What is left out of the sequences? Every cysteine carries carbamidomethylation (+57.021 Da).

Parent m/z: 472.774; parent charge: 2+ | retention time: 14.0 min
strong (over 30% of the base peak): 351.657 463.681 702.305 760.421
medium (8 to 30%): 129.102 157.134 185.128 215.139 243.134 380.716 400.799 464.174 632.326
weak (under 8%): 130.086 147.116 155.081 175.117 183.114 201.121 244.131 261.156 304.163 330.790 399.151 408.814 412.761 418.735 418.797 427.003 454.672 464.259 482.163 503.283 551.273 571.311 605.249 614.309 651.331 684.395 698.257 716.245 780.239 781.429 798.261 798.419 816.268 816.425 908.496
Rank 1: AIKEEINK (0.99)
Modified residues: none; Explained intensity: 30%; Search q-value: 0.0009; Residues whose order the peaks leave open: A1-I2, N7-K8
Ion assignments: 129.10 [y1-H2O] | 130.09 [y1-NH3] | 157.13 [a2] | 185.13 [b2] | 244.13 [y2-NH3] | 261.16 [y2] | 380.72 [y6++] | 464.26 [precursor-NH3++] | 503.28 [y4] | 571.31 [b5] | 614.31 [y5-H2O] | 632.33 [y5] | 684.40 [b6] | 760.42 [y6]

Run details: The sample originates from Actinidia chinensis. Sample details: material: extracellular vesicles from pollen; treatment: germinated pollen; medium: germination medium (10% sucrose, boric acid, calcium nitrate). enzyme=trypsin. Recorded on TripleTOF 6600.